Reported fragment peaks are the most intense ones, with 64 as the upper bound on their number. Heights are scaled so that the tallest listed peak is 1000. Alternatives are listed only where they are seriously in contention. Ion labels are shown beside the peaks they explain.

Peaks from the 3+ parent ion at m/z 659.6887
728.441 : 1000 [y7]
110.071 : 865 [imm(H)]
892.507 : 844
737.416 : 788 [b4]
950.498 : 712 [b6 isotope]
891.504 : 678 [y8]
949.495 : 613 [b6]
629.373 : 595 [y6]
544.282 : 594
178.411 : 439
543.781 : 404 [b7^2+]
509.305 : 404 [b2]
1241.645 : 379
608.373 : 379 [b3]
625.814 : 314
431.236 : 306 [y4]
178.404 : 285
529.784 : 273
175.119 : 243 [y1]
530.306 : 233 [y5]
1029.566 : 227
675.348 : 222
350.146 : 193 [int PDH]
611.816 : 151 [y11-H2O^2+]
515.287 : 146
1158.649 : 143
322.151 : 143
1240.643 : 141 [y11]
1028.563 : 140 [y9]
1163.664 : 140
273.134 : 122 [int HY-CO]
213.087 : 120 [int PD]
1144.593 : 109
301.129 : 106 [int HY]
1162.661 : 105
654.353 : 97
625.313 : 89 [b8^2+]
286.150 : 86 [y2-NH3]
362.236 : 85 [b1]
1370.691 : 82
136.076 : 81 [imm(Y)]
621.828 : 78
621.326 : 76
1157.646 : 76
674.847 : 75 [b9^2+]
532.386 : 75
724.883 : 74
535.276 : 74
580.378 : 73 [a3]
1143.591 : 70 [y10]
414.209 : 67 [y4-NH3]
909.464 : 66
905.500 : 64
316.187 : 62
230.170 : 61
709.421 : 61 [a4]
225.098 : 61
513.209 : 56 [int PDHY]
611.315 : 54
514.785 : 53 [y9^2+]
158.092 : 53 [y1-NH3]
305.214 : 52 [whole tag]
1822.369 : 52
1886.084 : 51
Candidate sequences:
1. (+304.21)-GFVEPDHYVVVGAQR - 99%
Calculated monoisotopic mass: 1976.0441 Da | Mass error: +0.1 ppm | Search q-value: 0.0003 | Source protein: Transferrin receptor protein 1 (TFRC, P02786) | Location: 395-409

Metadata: The sample analysed here came from Homo sapiens. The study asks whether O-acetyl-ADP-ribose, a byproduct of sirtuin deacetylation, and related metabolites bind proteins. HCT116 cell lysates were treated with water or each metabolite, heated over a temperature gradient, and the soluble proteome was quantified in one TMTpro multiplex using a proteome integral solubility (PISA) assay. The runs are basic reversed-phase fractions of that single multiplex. The proteins were cleaved with trypsin. The instrument was Orbitrap Fusion Lumos, and the fragmentation method was HCD.